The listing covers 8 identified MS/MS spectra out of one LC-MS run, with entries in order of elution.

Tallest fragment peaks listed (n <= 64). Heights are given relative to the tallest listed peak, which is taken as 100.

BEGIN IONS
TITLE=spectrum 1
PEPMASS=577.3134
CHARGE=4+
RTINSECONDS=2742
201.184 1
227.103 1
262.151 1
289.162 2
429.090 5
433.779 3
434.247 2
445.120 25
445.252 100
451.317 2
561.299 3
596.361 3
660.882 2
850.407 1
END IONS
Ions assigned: 262.151 (y2); 561.299 (y5); 434.247 (b1); 433.779 (b2++); 596.361 (b5++); 660.882 (b6++)
Sequences that fit:
#1 (itraq8)-EK(itraq8)PLDEPEAQGLESR	high
Explained intensity: 10%; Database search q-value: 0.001

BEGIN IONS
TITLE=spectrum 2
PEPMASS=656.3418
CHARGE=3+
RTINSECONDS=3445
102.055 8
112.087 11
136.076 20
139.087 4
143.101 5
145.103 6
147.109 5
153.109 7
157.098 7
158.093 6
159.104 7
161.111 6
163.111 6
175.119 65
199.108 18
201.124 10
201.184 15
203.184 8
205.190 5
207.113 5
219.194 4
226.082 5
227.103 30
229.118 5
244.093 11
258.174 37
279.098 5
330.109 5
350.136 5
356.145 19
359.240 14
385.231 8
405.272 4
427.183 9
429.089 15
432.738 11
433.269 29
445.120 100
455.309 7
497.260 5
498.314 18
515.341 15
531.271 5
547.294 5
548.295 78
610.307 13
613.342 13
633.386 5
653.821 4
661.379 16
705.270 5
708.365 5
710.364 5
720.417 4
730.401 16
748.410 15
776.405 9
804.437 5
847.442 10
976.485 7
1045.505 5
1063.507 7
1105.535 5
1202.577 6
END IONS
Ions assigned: 175.119 (y1); 515.341 (y4); 258.174 (y4++); 432.738 (y7++); 497.260 (y8++); 610.307 (y10++); 653.821 (y11++); 710.364 (y12++); 433.269 (b1); 548.295 (b2); 661.379 (b3); 748.410 (b4); 158.093 (y1-NH3); 385.231 (y3-NH3); 498.314 (y4-NH3); 613.342 (y5-NH3); 776.405 (y6-NH3); 847.442 (y7-NH3); 976.485 (y8-NH3); 1105.535 (y9-NH3); 1202.577 (y10-NH3); 531.271 (b2-NH3); 730.401 (b4-H2O); 405.272 (a1); 633.386 (a3); 720.417 (a4); 199.108 (internal PE-CO); 201.124 (internal LS); 227.103 (internal PE); 229.118 (internal DL); 279.098 (internal YD); 350.136 (internal AYD); 356.145 (internal PEE); 427.183 (internal PEEA); 705.270 (internal PEEAYD); 102.055 (E immonium); 112.087 (R-NH3 immonium); 136.076 (Y immonium)
Sequences that fit:
#1 (itraq8)-QDLSPEEAYDLARR	very high
Explained intensity: 67%; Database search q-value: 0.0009

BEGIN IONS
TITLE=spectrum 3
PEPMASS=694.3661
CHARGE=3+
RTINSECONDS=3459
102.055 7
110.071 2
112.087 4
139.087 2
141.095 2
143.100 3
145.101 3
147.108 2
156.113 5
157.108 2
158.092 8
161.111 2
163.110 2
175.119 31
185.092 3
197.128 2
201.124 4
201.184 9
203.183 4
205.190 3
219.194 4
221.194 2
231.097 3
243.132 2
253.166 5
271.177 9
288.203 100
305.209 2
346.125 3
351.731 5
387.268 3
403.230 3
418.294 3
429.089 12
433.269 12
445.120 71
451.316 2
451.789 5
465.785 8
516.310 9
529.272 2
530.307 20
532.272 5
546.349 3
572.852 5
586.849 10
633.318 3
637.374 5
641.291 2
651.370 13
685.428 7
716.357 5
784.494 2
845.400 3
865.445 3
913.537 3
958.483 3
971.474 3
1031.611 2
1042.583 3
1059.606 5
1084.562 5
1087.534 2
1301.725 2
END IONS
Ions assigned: 175.119 (y1); 288.203 (y2); 403.230 (y3); 532.272 (y4); 633.318 (y5); 433.269 (b1); 546.349 (b2); 351.731 (b3++); 465.785 (b5++); 1059.606 (b6); 530.307 (b6++); 586.849 (b7++); 1301.725 (b8); 651.370 (b8++); 157.108 (y1-H2O); 158.092 (y1-NH3); 271.177 (y2-NH3); 716.357 (y6-CH4SO); 845.400 (y7-CH4SO); 958.483 (y8-CH4SO); 1087.534 (y9-CH4SO); 685.428 (b3-NH3); 784.494 (b4-NH3); 913.537 (b5-NH3); 1042.583 (b6-NH3); 1031.611 (a6); 231.097 (internal TE); 243.132 (internal EL); 346.125 (internal TED); 102.055 (E immonium); 112.087 (R-NH3 immonium); 305.209 (intact tag)
Sequences that fit:
#1 (itraq8)-QLRVEELEM(ox)TEDIR	very high
Explained intensity: 60%; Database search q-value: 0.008

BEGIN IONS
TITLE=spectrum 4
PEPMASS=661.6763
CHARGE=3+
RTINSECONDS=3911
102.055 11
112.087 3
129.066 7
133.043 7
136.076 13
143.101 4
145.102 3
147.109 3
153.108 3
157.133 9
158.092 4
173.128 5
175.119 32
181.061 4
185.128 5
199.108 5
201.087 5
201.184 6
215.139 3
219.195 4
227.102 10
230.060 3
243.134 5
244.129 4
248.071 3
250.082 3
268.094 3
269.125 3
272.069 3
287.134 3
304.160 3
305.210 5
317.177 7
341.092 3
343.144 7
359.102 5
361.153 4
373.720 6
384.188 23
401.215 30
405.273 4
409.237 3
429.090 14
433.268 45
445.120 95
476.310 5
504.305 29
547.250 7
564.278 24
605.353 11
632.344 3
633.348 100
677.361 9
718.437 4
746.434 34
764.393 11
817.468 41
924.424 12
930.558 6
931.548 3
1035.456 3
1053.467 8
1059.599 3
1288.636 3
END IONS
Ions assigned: 175.119 (y1); 304.160 (y2); 401.215 (y3); 564.278 (y4); 677.361 (y5); 764.393 (y6); 924.424 (y7); 1053.467 (y8); 433.268 (b1); 504.305 (b2); 633.348 (b3); 746.434 (b4); 817.468 (b5); 930.558 (b6); 1059.599 (b7); 158.092 (y1-NH3); 287.134 (y2-NH3); 384.188 (y3-NH3); 547.250 (y4-NH3); 1035.456 (y8-H2O); 405.273 (a1); 476.310 (a2); 605.353 (a3); 718.437 (a4); 157.133 (internal IA-CO); 185.128 (internal IA); 199.108 (internal PE-CO); 201.087 (internal AE); 215.139 (internal EI-CO); 227.102 (internal PE); 230.060 (internal C(cam)S-H2O); 243.134 (internal EI); 248.071 (internal C(cam)S); 343.144 (internal C(cam)SI-H2O); 361.153 (internal C(cam)SI); 102.055 (E immonium); 112.087 (R-NH3 immonium); 133.043 (C(cam) immonium); 136.076 (Y immonium); 305.210 (intact tag); 931.548 (b6 M+1)
Sequences that fit:
#1 (itraq8)-QAEIAIEC(cam)SIYPER	very high
Explained intensity: 74%; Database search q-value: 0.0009

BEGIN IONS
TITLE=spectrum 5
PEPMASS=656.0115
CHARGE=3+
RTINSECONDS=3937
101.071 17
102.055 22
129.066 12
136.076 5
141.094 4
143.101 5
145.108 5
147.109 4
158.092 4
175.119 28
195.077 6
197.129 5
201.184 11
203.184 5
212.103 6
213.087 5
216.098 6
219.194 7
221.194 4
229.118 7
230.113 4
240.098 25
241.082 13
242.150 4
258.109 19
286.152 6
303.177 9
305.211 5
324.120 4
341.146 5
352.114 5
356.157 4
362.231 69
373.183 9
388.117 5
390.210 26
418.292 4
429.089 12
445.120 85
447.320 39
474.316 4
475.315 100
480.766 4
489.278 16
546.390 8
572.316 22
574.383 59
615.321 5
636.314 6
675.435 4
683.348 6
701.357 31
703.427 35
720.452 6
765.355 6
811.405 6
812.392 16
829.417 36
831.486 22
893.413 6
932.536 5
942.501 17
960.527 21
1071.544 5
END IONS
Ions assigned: 175.119 (y1); 303.177 (y2); 390.210 (y3); 489.278 (y4); 636.314 (y5); 765.355 (y6); 893.413 (y7); 362.231 (b1); 475.315 (b2); 574.383 (b3); 703.427 (b4); 831.486 (b5); 960.527 (b6); 158.092 (y1-NH3); 286.152 (y2-NH3); 373.183 (y3-NH3); 572.316 (y5-CH4SO); 701.357 (y6-CH4SO); 829.417 (y7-CH4SO); 942.501 (y8-CH4SO); 1071.544 (y9-CH4SO); 447.320 (a2); 546.390 (a3); 675.435 (a4); 932.536 (a6); 216.098 (internal SQ); 229.118 (internal VE); 230.113 (internal EQ-CO); 240.098 (internal EQ-H2O); 242.150 (internal IQ); 258.109 (internal EQ); 101.071 (Q immonium); 102.055 (E immonium); 305.211 (intact tag)
Sequences that fit:
#1 (itraq8)-GIVEQEIQEM(ox)VSQR	very high
Explained intensity: 72%; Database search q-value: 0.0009

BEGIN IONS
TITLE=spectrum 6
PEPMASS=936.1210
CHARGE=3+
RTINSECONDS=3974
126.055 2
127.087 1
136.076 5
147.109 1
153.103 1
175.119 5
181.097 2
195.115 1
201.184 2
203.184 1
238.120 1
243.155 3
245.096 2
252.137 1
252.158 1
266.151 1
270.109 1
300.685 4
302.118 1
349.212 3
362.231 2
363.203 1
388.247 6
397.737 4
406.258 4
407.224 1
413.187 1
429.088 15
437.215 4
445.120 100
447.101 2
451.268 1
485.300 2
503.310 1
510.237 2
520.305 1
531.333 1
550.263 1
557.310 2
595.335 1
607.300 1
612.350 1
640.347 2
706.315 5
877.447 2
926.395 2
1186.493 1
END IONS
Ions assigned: 175.119 (y1); 437.215 (y3); 706.315 (y6); 926.395 (y8); 1186.493 (y10); 406.258 (b1); 503.310 (b2); 485.300 (b2-H2O); 136.076 (Y immonium)
Sequences that fit:
#1 (itraq8)-TPPPPPAM(ox)IPM(ox)GPPYGYPGDFDR	high
Explained intensity: 13%; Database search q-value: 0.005

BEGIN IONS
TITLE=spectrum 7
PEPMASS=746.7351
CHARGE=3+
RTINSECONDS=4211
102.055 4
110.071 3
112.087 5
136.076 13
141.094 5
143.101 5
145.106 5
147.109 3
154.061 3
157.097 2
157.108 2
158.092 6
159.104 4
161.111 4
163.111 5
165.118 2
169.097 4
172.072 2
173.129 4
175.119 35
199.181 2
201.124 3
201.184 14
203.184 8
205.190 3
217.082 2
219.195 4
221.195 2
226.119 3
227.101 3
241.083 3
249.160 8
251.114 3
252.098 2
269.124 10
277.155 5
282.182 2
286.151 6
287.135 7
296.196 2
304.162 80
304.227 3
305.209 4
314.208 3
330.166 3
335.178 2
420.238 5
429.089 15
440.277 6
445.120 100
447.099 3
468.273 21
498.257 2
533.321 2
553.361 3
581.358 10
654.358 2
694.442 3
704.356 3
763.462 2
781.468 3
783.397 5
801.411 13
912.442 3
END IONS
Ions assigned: 175.119 (y1); 304.162 (y2); 704.356 (y6); 801.411 (y7); 468.273 (b1); 581.358 (b2); 694.442 (b3); 781.468 (b4); 157.108 (y1-H2O); 158.092 (y1-NH3); 286.151 (y2-H2O); 287.135 (y2-NH3); 783.397 (y7-H2O); 763.462 (b4-H2O); 440.277 (a1); 553.361 (a2); 169.097 (internal PA); 173.129 (internal LS-CO); 201.124 (internal LS); 217.082 (internal TD); 282.182 (internal PAL); 296.196 (internal LLS-H2O); 314.208 (internal LLS); 330.166 (internal SLE); 498.257 (internal PALTD); 102.055 (E immonium); 112.087 (R-NH3 immonium); 136.076 (Y immonium); 305.209 (intact tag)
Sequences that fit:
#1 (itraq8)-YLLSLEEERPALTDER	very high
Explained intensity: 51%; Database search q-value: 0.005

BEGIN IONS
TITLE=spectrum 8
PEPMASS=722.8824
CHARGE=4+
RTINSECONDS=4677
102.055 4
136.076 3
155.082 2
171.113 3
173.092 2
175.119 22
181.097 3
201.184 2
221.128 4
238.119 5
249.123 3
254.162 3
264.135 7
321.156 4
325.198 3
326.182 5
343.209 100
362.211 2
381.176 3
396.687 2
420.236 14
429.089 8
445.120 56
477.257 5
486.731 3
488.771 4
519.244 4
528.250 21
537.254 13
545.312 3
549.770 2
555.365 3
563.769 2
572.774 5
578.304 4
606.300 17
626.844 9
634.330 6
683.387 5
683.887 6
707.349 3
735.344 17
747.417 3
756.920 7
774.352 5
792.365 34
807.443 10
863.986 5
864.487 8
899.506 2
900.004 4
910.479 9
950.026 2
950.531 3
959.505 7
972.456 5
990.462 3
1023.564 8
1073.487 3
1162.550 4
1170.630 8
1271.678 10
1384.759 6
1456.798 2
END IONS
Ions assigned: 175.119 (y1); 343.209 (y3); 488.771 (y9++); 326.182 (y9+++); 545.312 (y10++); 626.844 (y11++); 683.387 (y12++); 756.920 (y13++); 807.443 (y14++); 863.986 (y15++); 899.506 (y16++); 950.026 (y17++); 420.236 (b1); 477.257 (b2); 606.300 (b3); 735.344 (b4); 792.365 (b5); 990.462 (b7); 1162.550 (b9); 325.198 (y3-H2O); 959.505 (y9-NH3); 774.352 (b5-H2O); 972.456 (b7-H2O); 578.304 (a3); 707.349 (a4); 155.082 (internal GP); 173.092 (internal TA); 221.128 (internal TF-CO); 249.123 (internal TF); 254.162 (internal PR); 362.211 (internal LTF); 381.176 (internal PPAD); 634.330 (internal PRPPAD); 102.055 (E immonium); 136.076 (Y immonium); 683.887 (y12++ M+1); 864.487 (y15++ M+1); 900.004 (y16++ M+1); 950.531 (y17++ M+1)
Sequences that fit:
#1 (itraq8)-DGEEGPTTALTFLYLPRPPADPAR	very high
Explained intensity: 64%; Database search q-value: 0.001

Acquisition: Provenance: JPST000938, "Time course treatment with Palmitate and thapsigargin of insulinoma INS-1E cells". The sample was prepared from Rattus rattus. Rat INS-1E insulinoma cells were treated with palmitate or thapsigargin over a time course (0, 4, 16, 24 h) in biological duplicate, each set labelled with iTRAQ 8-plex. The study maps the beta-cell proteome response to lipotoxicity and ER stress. Recorded for this sample: material: INS-1E insulinoma cells; strain: INS-1E. Protease: trypsin. MS/MS on LTQ Orbitrap Velos, fragmentation by HCD.